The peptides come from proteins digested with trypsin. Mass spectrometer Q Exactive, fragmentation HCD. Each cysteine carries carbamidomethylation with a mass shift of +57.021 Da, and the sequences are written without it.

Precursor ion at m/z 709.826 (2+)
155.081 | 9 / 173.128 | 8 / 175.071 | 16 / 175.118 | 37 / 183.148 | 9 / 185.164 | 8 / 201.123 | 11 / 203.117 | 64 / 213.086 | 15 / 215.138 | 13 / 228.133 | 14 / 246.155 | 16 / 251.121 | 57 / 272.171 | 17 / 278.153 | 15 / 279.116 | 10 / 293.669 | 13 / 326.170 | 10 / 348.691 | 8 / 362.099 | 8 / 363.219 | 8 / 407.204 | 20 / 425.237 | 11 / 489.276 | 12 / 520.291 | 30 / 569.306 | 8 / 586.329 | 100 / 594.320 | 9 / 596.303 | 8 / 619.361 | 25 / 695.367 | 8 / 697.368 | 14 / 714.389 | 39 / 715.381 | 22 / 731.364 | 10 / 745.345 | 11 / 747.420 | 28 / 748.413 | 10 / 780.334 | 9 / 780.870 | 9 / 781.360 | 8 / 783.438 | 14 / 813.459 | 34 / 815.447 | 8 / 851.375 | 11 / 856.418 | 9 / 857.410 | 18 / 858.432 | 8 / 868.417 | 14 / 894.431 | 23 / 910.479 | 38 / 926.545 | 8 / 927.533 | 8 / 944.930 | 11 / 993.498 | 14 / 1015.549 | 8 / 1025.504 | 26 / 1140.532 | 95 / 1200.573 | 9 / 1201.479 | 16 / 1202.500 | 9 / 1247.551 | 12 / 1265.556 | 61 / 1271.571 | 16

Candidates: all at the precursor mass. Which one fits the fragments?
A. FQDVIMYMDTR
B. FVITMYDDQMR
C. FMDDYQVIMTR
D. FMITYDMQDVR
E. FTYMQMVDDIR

The answer is C, FMDDYQVIMTR.

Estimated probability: 0.99
Peak annotations: 175.118 y(1), 251.121 a(2), 279.116 b(2), 362.099 internal MDD, 407.204 y(3), 520.291 y(4), 619.361 y(5), 747.420 y(6), 910.479 y(7), 1025.504 y(8), 1140.532 y(9), 1271.571 y(10)